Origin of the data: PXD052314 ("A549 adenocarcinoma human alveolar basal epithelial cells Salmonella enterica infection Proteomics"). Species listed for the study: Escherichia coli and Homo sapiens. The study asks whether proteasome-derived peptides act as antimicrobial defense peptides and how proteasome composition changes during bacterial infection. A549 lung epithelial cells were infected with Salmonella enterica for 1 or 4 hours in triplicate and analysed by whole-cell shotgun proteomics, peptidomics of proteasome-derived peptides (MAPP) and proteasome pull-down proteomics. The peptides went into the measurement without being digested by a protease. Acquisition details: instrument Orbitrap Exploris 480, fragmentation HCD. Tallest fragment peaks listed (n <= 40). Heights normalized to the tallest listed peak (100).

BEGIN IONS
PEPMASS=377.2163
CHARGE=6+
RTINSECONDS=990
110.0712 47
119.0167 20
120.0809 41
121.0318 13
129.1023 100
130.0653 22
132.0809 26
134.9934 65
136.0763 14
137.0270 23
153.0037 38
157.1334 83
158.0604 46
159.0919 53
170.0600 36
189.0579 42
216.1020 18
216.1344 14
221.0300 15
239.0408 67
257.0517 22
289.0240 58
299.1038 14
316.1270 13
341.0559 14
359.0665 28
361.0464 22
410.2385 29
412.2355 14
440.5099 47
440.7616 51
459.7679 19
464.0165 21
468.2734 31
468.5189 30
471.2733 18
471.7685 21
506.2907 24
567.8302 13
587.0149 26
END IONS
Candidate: ALWEPKSKNASKVANKGKSKS (confidence 60%) / anything else (confidence 40%)
Explained peaks: 157.1334 a2; 159.0919 immonium W; 216.1344 y2-H2O; 410.2385 y8^2; 459.7679 y9^2; 506.2907 y5; 587.0149 y17^3